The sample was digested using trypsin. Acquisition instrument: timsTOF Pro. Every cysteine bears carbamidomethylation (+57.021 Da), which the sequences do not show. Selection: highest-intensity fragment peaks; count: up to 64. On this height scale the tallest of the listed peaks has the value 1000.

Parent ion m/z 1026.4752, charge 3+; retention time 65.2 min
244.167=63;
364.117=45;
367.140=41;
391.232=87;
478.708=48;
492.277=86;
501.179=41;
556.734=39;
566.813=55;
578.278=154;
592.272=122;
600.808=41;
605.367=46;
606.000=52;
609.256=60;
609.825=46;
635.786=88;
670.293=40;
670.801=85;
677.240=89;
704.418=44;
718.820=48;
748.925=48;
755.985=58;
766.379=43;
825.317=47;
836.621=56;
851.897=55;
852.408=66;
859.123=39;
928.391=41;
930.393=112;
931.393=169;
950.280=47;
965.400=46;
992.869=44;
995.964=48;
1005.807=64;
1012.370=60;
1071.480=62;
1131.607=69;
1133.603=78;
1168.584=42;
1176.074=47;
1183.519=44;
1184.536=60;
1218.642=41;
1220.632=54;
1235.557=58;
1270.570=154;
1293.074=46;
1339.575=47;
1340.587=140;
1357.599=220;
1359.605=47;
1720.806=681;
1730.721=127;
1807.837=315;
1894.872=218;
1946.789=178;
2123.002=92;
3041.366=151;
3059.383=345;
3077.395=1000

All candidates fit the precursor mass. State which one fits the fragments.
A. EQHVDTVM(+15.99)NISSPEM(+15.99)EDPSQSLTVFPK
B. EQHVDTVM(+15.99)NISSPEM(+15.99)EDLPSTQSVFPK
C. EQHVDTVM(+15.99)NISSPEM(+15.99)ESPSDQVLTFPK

Choice C, EQHVDTVM(+15.99)NISSPEM(+15.99)ESPSDQVLTFPK. b and y ions matched to peaks: 17 for A, 17 for B and 21 for C.

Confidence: 0.99
Annotated peaks: 244.167 y2, 364.117 internal-M(+15.99)ES, 391.232 y3, 478.708 b8(2+), 492.277 y4, 592.272 b10(2+), 600.808 y11-18(2+), 605.367 y5, 609.256 b5, 609.825 y11(2+), 635.786 b11(2+), 670.293 b12-18(2+), 670.801 b12-17(2+), 718.820 b13-18(2+), 851.897 y15-18(2+), 852.408 y15-17(2+), 930.393 b16(2+), 965.400 b17-17(2+), 995.964 y18-17(2+), 1131.607 y10, 1183.519 b10, 1184.536 y21(2+), 1218.642 y11, 1270.570 b11, 1339.575 b12-18, 1340.587 b12-17, 1357.599 b12, 1720.806 y15, 1730.721 b15, 1807.837 y16, 1894.872 y17, 1946.789 b17, 3077.395 parent